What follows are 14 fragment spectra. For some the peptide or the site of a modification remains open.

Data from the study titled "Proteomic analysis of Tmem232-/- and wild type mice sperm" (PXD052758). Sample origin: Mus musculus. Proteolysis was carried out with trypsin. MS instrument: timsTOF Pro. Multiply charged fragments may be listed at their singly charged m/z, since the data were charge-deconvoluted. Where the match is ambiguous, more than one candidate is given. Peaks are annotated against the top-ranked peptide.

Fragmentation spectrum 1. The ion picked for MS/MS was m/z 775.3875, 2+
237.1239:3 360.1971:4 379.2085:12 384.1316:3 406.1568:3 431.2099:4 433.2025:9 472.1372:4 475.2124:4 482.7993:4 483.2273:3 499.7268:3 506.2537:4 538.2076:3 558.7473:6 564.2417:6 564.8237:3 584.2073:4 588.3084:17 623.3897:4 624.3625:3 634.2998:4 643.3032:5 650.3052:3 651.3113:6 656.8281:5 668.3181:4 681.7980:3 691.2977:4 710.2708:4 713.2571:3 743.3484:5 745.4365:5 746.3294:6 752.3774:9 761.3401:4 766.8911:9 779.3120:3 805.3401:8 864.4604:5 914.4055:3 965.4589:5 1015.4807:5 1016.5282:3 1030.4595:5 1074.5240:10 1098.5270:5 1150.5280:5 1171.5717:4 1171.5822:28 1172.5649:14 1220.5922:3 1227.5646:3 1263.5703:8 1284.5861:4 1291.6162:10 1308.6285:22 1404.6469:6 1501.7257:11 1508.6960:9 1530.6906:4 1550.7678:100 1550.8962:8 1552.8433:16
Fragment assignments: y3 +EER 433.20; y6 +AWD 805.34; y9 +LGV 1074.52; y10 +P 1171.57; y11 +H 1308.63; b3 +LQH 379.21; b7 745.44; y11-NH3 1291.62
Call: LQHPLGVAWDEER (very likely, 90%)
Precursor mass error: -5.2 ppm
Share of listed intensity explained: 16%
Protein: NHL repeat-containing protein 2 (Nhlrc2, Q8BZW8)
Protein's organism: Mus musculus

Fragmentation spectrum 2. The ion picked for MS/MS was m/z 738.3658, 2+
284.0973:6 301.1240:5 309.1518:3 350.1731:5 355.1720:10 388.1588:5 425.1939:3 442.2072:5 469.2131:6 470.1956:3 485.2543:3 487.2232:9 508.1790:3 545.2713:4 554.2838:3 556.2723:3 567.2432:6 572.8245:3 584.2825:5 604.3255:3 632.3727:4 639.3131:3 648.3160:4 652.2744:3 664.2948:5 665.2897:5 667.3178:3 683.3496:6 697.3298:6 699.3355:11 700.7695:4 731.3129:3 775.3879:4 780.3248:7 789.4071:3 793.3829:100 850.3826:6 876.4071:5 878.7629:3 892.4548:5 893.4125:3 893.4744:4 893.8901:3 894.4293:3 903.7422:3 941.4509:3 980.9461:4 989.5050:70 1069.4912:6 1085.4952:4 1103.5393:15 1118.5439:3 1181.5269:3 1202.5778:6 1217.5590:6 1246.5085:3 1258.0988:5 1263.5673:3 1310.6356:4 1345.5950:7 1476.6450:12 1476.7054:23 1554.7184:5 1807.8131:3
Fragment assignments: y5 639.31; y7 +PG 793.38; y8 +V 892.45; y9 +P 989.51; y10 +N 1103.54; b4 487.22; b5 +P 584.28; b6 +V 683.35; b3-H2O 355.17; b4-H2O 469.21; b4-NH3 470.20; int. SWN 388.16
Call: VSWNPVPGATEYR (very likely, 90%)
Precursor mass error: -2.3 ppm
Share of listed intensity explained: 49%
Protein: Collagen alpha-1(VII) chain (Col7a1, Q63870)
Protein's organism: Mus musculus

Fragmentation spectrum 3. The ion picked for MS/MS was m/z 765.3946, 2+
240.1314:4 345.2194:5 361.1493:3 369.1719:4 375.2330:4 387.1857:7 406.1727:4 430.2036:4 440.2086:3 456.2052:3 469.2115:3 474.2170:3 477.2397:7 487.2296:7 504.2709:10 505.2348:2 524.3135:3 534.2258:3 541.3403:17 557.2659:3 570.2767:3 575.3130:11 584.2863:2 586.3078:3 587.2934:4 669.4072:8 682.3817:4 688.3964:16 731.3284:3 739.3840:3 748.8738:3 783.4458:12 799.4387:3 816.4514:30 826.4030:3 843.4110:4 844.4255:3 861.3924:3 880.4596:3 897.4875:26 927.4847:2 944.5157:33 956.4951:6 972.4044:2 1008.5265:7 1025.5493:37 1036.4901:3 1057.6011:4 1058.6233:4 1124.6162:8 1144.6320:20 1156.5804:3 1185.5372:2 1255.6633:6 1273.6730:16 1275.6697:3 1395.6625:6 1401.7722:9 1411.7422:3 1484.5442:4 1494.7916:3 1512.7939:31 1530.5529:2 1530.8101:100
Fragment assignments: y3 +GLR 345.22; y5 +PV 541.34; y6 +Q 669.41; y7 +N 783.45; y8 +N 897.49; y9 +Q 1025.55; y10 +V 1124.62; b5 406.17; b6 +V 505.23; b9 +QNN 861.39; y5-NH3 524.31; y8-NH3 880.46; y9-NH3 1008.53; b6-H2O 487.23; b10-NH3 972.40
Call: GGGSFVQNNQPVGLR (near certain, 99%)
Precursor mass error: +0.0 ppm
Share of listed intensity explained: 26%
Protein: Kinesin-1 heavy chain (Kif5b, Q61768)
Protein's organism: Mus musculus

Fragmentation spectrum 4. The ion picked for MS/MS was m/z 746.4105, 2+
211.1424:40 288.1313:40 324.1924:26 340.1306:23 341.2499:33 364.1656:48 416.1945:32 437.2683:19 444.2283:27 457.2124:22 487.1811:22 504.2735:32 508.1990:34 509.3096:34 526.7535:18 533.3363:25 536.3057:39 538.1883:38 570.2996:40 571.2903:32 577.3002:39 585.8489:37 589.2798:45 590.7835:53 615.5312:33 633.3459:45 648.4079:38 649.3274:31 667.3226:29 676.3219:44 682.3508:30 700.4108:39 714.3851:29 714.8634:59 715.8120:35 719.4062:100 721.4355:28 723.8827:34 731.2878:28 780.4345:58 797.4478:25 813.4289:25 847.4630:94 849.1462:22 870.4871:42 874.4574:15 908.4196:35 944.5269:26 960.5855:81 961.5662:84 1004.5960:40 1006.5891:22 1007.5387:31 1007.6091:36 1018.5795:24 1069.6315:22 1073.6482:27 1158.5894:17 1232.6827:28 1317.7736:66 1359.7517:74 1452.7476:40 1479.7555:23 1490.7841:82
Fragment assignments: y6 719.41; y7 +Q 847.46; y9 +LL 1073.65; y10++ +P 585.85; y11 +F 1317.77; b8 874.46
Call: SSFPLLQTLMINK (very likely, 90%)
Precursor mass error: -6.9 ppm
Share of listed intensity explained: 14%
Protein: Dynein axonemal heavy chain 3 (Dnah3, Q8BW94)
Protein's organism: Mus musculus

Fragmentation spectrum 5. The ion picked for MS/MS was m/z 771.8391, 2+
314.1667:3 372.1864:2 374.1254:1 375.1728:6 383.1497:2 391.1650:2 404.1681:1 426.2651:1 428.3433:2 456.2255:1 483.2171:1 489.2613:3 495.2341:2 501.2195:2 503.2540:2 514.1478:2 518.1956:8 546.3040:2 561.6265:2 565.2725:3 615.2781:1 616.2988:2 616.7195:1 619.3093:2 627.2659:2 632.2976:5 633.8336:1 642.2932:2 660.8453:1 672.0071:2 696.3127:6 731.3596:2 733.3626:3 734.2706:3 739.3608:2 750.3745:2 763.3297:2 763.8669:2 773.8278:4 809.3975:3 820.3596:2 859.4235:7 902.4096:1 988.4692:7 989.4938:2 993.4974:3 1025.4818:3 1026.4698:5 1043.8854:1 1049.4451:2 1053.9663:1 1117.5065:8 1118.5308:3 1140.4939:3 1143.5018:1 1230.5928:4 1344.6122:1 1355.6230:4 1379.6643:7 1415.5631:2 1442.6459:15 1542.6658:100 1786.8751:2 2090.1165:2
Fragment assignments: y5 565.27; y6 +M 696.31; y7 +L 809.40; y9 +SE 1025.48; y10 +D 1140.49; b5 518.20; b7 +SE 734.27; p-NH3++ 763.33; p 1542.67
Call: [Gln->pyro-Glu]-QGPHDSELMASMTR (very likely, 90%)
Precursor mass error: +2.2 ppm
Share of listed intensity explained: 47%
Protein: UBX domain-containing protein 11 (Ubxn11, Q9D572)
Protein's organism: Mus musculus

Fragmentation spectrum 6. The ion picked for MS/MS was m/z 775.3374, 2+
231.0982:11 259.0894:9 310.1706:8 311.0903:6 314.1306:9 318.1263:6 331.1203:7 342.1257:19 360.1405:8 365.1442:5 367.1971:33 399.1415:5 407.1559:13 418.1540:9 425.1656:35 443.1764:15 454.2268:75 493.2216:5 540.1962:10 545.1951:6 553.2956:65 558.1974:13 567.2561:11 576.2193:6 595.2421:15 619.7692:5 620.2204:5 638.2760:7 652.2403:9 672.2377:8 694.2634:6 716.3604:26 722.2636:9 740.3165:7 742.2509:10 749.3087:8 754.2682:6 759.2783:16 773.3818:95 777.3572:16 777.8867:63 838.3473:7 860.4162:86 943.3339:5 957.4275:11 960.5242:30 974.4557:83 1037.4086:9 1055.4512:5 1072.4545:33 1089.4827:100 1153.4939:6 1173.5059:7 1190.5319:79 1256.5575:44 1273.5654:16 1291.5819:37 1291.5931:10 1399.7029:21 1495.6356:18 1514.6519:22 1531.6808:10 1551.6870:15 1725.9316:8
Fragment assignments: y2 +YK 310.17; y3 +G 367.20; y4 +S 454.23; y5 +V 553.30; y6 +Y 716.36; y7 +G 773.38; y8 +S 860.42; y9 +N 974.46; y10 +D 1089.48; y11 +T 1190.53; y12 +T 1291.58; b2 +EE 259.09; b3 +T 360.14; b5 +TD 576.22; y9-NH3 957.43; y10-NH3 1072.45; y11-NH3 1173.51; y12-H2O 1273.57; b3-H2O 342.13; b4-H2O 443.18; b5-H2O 558.20; b6-H2O 672.24; b7-H2O 759.28; a2 231.10; int. TTD 318.13; int. TDNS 418.15
Call: EETTDNSGYVSGYK (near certain, 99%)
Precursor mass error: +1.5 ppm
Share of listed intensity explained: 64%
Protein: Tubulin polymerization-promoting protein family member 2 (Tppp2, Q0P5Y3)
Protein's organism: Mus musculus

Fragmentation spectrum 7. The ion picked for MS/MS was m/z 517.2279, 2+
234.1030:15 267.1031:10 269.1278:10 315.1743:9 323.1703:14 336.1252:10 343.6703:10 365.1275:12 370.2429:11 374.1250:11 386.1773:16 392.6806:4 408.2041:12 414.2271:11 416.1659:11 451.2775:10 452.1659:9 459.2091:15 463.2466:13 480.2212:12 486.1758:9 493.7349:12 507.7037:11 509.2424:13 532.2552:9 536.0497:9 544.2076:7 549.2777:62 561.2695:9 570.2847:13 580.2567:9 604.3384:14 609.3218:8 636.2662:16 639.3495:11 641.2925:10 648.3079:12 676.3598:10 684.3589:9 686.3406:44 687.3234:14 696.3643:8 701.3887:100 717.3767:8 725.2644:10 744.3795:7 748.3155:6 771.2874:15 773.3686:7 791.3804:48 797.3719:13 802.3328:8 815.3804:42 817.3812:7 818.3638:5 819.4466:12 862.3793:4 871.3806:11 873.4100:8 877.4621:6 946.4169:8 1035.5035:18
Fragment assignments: y5 549.28; y6 +H 686.34; y6++ 343.67; y7 +E 815.38; y8 +M 946.42; b7 802.33; y5-NH3 532.26; y7-H2O 797.37
Call: SMEHSMVGR (near certain, 98%)
Precursor mass error: -6.6 ppm
Share of listed intensity explained: 22%

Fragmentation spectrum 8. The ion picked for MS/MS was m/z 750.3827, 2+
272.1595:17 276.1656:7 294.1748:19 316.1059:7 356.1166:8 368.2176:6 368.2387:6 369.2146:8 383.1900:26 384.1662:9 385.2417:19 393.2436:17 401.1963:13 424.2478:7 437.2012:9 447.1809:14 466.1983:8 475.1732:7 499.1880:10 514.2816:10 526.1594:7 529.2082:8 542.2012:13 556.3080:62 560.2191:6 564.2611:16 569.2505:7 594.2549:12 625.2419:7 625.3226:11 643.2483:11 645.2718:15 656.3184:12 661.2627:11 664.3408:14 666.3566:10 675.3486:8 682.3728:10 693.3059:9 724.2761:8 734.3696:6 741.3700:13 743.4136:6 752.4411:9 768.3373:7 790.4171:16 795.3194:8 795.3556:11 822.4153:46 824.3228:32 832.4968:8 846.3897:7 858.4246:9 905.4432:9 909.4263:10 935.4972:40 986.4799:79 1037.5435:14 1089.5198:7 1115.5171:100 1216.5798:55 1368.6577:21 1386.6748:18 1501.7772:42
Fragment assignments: y2 +FK 294.17; y3 +V 393.24; y4 +Y 556.31; y8 986.48; y9 +E 1115.52; y10 +T 1216.58; y12 +GL 1386.67; b4 385.24; b5 +E 514.28; y11-H2O++ 656.32; y12-H2O 1368.66; b6-H2O 625.32; b10-H2O 1089.52; p-H2O++ 741.37; int. GLT 272.16
Call: LGLTEEDSVYVFK (near certain, 99%)
Precursor mass error: -3.1 ppm
Share of listed intensity explained: 43%
Protein: Calsequestrin-1 (Casq1, O09165)
Protein's organism: Mus musculus

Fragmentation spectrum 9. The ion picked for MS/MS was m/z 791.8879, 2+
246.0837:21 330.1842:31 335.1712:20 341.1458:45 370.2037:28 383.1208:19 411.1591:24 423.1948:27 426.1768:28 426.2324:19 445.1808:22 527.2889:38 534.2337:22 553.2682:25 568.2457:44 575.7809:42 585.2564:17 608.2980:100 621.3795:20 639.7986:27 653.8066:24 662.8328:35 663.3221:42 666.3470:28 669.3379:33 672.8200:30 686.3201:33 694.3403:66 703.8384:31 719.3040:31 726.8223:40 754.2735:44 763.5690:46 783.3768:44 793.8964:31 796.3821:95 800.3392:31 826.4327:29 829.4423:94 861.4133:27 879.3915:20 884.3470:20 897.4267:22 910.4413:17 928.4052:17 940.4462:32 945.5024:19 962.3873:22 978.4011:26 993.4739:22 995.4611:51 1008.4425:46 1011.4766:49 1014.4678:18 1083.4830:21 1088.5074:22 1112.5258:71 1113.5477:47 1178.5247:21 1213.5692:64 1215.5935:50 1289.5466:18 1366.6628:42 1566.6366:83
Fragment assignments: y5 608.30; y7 +TS 796.38; y8 +T 897.43; y9 +N 1011.48; y10 +T 1112.53; y11 +T 1213.57; b3 +LQQ 370.20; y9-H2O 993.47; y13-NH3++ 726.82; p-NH3++ 783.38
Call: LQQTTNTTSTQMTK (very likely, 90%)
Precursor mass error: -3.5 ppm
Share of listed intensity explained: 24%
Protein: IQ motif and ubiquitin-like domain-containing protein (Iqub, Q8CDK3)
Protein's organism: Mus musculus

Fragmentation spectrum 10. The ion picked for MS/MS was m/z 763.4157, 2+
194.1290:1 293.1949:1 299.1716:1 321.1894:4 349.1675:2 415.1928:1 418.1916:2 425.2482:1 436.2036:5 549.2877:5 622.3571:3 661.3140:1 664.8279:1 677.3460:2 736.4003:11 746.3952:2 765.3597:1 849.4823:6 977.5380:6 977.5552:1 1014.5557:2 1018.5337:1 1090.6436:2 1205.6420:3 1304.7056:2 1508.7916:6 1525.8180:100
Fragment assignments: y3 +DSK 349.17; y4 +S 436.20; y5 +L 549.29; b9 977.56; b10 +L 1090.64; y4-H2O 418.19
Call: LIHAASERVLSDSK (toss-up, 60%)

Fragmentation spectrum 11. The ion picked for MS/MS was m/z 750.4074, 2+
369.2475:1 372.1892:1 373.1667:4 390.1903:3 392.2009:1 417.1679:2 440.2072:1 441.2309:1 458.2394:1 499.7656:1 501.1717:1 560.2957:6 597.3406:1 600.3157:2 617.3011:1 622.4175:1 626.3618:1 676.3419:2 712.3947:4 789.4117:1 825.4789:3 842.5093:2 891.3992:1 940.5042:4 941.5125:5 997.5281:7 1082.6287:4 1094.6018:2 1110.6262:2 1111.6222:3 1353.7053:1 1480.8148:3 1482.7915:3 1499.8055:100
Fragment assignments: y5 560.30; b6 712.39; b7 +L 825.48; b8 +D 940.50; b9 +G 997.53; b12 +IQD 1353.71; y3-H2O 372.19; y3-NH3 373.17; p 1499.81
Call: IRAEELLDGIQDK (near certain, 99%)
Precursor mass error: +0.7 ppm
Share of listed intensity explained: 73%
Protein: N-acetylneuraminate lyase (Npl, Q9DCJ9)
Protein's organism: Mus musculus

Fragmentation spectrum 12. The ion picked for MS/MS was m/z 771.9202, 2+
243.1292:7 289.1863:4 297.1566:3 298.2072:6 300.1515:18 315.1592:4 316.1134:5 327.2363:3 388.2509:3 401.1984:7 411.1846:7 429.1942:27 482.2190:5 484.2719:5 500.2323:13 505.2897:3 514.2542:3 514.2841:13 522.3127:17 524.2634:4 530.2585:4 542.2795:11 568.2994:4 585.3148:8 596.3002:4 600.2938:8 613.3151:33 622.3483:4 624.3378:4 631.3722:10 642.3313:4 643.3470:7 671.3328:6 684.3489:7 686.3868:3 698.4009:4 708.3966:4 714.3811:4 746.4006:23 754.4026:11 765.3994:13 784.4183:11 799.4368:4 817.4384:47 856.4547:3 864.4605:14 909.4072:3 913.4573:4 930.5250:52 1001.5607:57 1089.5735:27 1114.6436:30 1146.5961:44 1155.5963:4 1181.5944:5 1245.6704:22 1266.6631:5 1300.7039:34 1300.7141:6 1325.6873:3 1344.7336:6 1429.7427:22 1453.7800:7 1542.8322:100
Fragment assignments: y3 +AAK 289.19; y4 +V 388.25; y6 +KD 631.37; y7 +D 746.40; y8 +A 817.44; y9 +L 930.53; y10 +A 1001.56; y11 +L 1114.64; y12++ +E 622.35; y13 +G 1300.71; y14 +E 1429.74; b2 +LE 243.13; b3 +G 300.15; b4 +E 429.19; b5 +L 542.28; b6 +A 613.32; b11 1155.60; b13 +VA 1325.69; y8-H2O 799.44; b4-H2O 411.18; b5-H2O 524.26; b7-H2O 708.40; a4 401.20; a5 514.28; p 1542.83; int. EGE 316.11
Call: LEGELALADKDVAAK (near certain, 99%)
Precursor mass error: -2.7 ppm
Share of listed intensity explained: 60%
Protein: AHNAK nucleoprotein 2 (Ahnak2, A0A7N9VR94)
Protein's organism: Mus musculus

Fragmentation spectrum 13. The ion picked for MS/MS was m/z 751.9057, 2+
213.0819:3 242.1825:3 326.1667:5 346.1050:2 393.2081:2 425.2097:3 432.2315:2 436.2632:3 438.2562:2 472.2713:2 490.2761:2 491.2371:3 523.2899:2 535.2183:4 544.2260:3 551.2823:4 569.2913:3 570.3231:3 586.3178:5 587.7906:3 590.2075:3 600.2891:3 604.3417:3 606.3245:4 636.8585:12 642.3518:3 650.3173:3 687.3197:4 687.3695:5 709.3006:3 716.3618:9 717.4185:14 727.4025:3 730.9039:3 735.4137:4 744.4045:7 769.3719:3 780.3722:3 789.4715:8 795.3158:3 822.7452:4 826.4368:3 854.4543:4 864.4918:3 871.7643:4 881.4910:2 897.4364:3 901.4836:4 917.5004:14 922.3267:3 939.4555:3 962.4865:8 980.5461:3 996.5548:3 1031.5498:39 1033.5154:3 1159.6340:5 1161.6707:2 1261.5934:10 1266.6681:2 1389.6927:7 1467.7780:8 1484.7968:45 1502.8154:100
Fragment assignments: y5 604.34; y6 +L 717.42; y8 +EA 917.50; y9 +N 1031.55; y10 +K 1159.63; y11++ +L 636.86; b4 472.27; b5 +N 586.32; b2-H2O 213.08; b3-H2O 326.17; b5-NH3 569.29; b7-NH3 769.37; p 1502.82
Call: ETLKNEALSTQLR (very likely, 90%)
Precursor mass error: -8.8 ppm
Share of listed intensity explained: 47%
Protein: Glutamine--tRNA ligase (Qars1, Q8BML9)
Protein's organism: Mus musculus

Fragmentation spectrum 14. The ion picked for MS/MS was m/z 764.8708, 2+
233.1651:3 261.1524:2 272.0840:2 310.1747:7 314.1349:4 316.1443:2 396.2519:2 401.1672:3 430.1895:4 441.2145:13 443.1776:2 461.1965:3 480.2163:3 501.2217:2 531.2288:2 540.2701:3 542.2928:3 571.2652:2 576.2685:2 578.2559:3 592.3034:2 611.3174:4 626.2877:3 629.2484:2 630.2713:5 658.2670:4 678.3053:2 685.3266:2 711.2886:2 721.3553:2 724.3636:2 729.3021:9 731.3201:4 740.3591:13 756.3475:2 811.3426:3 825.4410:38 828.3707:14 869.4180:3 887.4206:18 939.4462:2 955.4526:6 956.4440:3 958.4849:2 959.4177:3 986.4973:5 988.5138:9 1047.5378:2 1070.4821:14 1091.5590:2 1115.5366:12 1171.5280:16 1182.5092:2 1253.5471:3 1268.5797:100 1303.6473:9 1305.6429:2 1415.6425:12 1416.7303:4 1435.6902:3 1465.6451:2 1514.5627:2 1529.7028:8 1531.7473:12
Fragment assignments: y2 +YK 310.17; y3 +M 441.21; y5 +AV 611.32; y6 +E 740.36; y8 +SQ 955.45; y9 +D 1070.48; y10 +T 1171.53; y11 +P 1268.58; y12 +F 1415.64; y11-NH3++ 626.29; a2 233.17; p-NH3++ 756.35; int. PTD 314.13; int. PTDS 401.17; int. PTDSQE 658.27
Call: LFPTDSQEAVMYK (near certain, 99%)
Precursor mass error: -0.6 ppm
Share of listed intensity explained: 47%
Protein: Protein disulfide-isomerase-like protein of the testis (Pdilt, Q9DAN1)
Protein's organism: Mus musculus